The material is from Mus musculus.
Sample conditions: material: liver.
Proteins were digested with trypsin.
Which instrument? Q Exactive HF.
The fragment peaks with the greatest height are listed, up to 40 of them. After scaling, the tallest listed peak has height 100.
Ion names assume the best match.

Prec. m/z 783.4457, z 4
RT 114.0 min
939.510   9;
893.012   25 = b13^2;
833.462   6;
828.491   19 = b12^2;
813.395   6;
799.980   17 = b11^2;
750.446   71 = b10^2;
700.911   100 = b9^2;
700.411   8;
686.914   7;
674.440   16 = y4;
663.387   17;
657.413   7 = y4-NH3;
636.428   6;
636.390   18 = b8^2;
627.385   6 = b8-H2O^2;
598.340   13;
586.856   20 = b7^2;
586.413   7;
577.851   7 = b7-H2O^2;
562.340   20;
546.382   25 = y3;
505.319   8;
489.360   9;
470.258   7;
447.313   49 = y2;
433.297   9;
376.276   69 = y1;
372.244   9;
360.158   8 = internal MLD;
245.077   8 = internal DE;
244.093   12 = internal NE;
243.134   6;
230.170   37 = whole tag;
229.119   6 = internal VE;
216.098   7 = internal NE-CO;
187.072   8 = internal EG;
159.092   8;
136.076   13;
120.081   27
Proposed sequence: [TMT6plex]-LK[TMT6plex]NEGATVEVVGEMLDEAIQVAK[TMT6plex] - very high, 99%
Chemical formula: C129[13C]12H239N30[15N]3O43S | Precursor error: -0.9 ppm | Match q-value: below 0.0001 | Protein match: L-serine dehydratase/L-threonine deaminase (Sds, Q8VBT2) | Protein positions: 99-121 | Species: Mus musculus | Measured neutral mass: 3129.754 Da